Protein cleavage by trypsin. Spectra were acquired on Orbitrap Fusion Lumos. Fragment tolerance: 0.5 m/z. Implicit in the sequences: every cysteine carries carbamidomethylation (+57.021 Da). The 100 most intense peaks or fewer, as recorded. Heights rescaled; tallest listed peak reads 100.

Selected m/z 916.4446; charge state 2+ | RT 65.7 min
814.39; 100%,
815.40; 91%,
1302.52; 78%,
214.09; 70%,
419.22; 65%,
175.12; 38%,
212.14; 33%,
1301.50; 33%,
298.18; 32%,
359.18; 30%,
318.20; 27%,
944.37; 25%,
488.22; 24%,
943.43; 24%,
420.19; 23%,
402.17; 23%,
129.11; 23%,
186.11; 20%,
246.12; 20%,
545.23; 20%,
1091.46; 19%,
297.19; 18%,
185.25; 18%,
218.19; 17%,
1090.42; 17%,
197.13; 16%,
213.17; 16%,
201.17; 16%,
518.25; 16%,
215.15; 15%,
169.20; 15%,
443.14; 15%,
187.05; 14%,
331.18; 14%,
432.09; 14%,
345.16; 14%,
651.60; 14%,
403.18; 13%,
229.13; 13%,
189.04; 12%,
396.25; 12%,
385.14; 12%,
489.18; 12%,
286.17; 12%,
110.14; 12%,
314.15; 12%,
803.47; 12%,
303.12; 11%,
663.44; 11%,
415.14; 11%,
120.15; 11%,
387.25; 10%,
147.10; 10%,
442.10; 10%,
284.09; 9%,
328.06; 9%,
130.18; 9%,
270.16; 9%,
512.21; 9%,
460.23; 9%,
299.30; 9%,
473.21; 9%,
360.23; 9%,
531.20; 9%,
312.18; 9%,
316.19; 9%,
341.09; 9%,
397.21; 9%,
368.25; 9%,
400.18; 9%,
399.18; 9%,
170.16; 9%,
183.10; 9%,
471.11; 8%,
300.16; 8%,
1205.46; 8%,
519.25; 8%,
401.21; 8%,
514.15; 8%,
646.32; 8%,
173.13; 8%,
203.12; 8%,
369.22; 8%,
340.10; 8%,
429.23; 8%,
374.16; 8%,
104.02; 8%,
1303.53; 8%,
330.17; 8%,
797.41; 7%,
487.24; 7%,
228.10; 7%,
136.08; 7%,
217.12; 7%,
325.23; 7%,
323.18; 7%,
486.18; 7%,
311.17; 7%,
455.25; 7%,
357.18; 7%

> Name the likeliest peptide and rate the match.
VNMGEPNFEPAQVPFR
Posterior probability: 0.99

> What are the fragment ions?
175.12	y1 +R
419.22	y3 +PF
518.25	y4 +V
646.32	y5 +Q
814.39	y7 +PA
943.43	y8 +E
1090.42	y9 +F
1301.50	y11 +PN
214.09	b2 +VN
345.16	b3 +M
402.17	b4 +G
531.20	b5 +E
797.41	y7-NH3
197.13	b2-NH3
328.06	b3-NH3
385.14	b4-NH3
514.15	b5-NH3
186.11	a2
374.16	a4
104.02	imm. M
120.15	imm. F
420.19	y3 isotope

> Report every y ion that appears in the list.
y1, y3, y4, y5, y7, y8, y9 and y11.